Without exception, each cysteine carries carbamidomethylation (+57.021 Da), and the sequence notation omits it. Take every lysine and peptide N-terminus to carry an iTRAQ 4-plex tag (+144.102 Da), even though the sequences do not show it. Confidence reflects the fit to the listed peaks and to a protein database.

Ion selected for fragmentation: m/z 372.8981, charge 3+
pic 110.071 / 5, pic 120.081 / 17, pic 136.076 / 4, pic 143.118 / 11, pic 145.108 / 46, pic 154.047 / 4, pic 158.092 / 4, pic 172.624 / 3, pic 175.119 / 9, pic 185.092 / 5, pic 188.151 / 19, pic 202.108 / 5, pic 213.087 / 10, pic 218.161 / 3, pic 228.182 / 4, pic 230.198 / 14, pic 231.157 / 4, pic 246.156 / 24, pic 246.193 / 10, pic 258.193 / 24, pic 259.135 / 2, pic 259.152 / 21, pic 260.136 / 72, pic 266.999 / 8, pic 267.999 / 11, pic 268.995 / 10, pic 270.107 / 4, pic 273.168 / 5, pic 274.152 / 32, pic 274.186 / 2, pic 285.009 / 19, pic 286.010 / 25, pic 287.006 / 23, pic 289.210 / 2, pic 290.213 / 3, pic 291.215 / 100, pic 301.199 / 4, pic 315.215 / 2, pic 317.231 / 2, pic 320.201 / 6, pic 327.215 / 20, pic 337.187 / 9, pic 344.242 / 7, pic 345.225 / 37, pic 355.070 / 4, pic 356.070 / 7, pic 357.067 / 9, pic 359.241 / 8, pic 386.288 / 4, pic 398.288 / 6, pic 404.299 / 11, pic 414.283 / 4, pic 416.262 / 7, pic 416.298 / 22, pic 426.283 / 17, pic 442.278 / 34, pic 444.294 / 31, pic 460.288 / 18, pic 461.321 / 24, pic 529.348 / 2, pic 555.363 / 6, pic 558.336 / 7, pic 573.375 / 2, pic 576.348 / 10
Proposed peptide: LSVPDGLK
Match confidence: near certain, 99%
Elemental formula: C45[13C]6H89N11[15N]2O14
Calculated mass: 1115.6794 Da
Precursor error: -6.2 ppm
Protein: Band 3 anion transport protein (Slc4a1, P04919)
Residues: 650-657
Species: Mus musculus
Observed mass: 1115.672 Da
Residues whose order the peaks leave open: none
Ion assignments: intact tag 145.108, a_1+ 230.198, b_1+ 258.193, int. PDG 270.107, y_1-NH3+ 274.186, y_1+ 291.215, a_2+ 317.231, b_2-H2O+ 327.215, b_2+ 345.225, y_2-H2O+ 386.288, y_2+ 404.299, a_3+ 416.298, b_3-H2O+ 426.283, b_3+ 444.294, y_3+ 461.321, y_4-H2O+ 558.336, y_4+ 576.348

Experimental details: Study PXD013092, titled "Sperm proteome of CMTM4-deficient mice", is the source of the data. In terms of species, the sample is from Mus musculus. Sample conditions: material: sperm; itraq mix: Cmtm4 knockout and wild type. Digestion: trypsin. Instrument used: Q Exactive.